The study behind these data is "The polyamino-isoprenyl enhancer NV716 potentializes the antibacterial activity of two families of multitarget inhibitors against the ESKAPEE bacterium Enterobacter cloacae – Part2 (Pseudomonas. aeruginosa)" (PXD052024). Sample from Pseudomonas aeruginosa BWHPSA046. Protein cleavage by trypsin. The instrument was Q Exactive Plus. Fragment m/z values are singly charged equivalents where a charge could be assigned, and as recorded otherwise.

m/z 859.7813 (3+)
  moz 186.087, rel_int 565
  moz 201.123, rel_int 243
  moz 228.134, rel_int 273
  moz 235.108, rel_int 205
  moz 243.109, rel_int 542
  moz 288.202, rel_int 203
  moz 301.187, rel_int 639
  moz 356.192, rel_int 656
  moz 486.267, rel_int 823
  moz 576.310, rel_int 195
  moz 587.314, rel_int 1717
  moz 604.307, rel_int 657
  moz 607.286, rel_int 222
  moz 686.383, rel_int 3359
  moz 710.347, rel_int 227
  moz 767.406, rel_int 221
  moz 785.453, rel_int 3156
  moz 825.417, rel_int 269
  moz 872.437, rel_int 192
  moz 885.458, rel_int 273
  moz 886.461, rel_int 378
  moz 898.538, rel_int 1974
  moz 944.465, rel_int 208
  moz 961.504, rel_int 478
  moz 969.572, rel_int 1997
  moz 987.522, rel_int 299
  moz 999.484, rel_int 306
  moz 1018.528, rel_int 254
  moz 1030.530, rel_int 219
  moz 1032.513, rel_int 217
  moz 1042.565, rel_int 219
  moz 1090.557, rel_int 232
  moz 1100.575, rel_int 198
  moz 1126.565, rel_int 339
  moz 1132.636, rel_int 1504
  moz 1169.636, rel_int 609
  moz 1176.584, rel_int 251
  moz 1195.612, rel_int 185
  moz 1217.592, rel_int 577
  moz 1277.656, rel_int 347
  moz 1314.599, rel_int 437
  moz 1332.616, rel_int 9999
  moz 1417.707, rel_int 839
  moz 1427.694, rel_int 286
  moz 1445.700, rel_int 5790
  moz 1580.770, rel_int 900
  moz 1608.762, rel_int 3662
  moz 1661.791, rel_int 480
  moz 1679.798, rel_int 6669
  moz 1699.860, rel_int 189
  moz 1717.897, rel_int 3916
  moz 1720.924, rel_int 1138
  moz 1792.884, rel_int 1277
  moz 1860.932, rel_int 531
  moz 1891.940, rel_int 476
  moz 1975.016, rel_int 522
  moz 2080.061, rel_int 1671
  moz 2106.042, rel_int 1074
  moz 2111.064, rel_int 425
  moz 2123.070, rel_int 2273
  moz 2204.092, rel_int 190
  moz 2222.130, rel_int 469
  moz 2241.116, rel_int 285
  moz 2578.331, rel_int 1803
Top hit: [Gln->pyro-Glu]-QLIEHLNRDDDIYALVVTGQGPK (very high, 99%)
Modified residues: cyclisation to pyroglutamate on the N-terminus
Formula: C114H181N31O37
Theoretical neutral mass: 2576.3235 Da
Error: -0.5 ppm
Backbone bonds with an ion: 12 of 22
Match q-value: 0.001
Matched peaks:
301.187  y3
486.267  y5
587.314  y6
686.383  y7
785.453  y8
898.538  y9
969.572  y10
1132.636  y11
1860.932  y17
604.307  b5
1217.592  b10
1332.616  b11
1445.700  b12
1608.762  b13
1679.798  b14
1792.884  b15
1891.940  b16
2222.130  y20-H2O
1314.599  b11-H2O
1427.694  b12-H2O
1661.791  b14-H2O
576.310  a5
1417.707  a12
1580.770  a13
186.087  int(GQ)
201.123  int(VT)
228.134  int(LN)
235.108  int(YA)
243.109  int(GQG)